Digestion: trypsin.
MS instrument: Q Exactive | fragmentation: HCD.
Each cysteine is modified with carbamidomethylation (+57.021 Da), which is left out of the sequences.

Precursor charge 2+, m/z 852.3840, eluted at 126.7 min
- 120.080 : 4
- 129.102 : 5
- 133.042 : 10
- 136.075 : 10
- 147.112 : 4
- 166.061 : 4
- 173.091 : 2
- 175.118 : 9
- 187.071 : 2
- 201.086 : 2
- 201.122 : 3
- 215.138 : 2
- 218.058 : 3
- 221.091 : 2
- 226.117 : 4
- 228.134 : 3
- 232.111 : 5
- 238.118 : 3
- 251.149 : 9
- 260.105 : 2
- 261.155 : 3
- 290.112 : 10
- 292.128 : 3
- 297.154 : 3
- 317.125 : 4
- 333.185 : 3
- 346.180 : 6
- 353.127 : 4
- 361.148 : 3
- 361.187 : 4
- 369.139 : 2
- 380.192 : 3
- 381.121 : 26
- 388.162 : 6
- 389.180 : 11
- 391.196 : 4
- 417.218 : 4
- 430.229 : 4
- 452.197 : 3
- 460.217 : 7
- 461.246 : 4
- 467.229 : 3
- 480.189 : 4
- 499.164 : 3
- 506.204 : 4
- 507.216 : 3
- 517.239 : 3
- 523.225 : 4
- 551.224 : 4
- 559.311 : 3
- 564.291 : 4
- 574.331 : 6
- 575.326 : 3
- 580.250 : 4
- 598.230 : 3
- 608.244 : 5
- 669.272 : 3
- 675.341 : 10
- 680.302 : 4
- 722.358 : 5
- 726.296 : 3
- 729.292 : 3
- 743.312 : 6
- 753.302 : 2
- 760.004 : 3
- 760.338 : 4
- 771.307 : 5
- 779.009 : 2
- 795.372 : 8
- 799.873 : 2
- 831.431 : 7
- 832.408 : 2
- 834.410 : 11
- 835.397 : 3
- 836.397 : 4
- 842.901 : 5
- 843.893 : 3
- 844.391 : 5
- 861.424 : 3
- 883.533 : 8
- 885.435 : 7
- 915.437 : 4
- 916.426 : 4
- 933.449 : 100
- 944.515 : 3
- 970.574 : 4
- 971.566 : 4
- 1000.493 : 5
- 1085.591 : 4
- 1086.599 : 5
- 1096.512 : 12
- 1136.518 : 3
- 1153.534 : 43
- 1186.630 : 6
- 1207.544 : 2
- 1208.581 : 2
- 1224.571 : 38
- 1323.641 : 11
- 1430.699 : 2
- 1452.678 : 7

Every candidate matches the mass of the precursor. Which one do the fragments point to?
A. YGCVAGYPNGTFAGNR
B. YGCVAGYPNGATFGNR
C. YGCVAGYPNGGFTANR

A
Matches among the b and y ions: 18 for A, 16 for B and 16 for C.

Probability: 0.99
Ion assignments:
- 120.080: imm(F)
- 133.042: imm(C(cam))
- 136.075: imm(Y)
- 175.118: y1
- 218.058: internal GC
- 221.091: b2
- 228.134: internal VAG
- 232.111: internal CV-CO
- 260.105: internal CV
- 292.128: internal AGY
- 317.125: internal GCV
- 346.180: y3
- 353.127: a3
- 381.121: b3
- 388.162: internal GCVA
- 389.180: internal AGYP
- 391.196: internal VAGY
- 417.218: y4
- 452.197: a4
- 467.229: y9(2+)
- 480.189: b4
- 517.239: internal PNGTF
- 551.224: b5
- 564.291: y5
- 580.250: a6
- 608.244: b6
- 722.358: y7
- 743.312: a7
- 753.302: b7-H2O
- 771.307: b7
- 836.397: y8
- 915.437: y9-H2O
- 916.426: y9-NH3
- 933.449: y9
- 1096.512: y10
- 1153.534: y11
- 1207.544: y12-NH3
- 1224.571: y12
- 1323.641: y13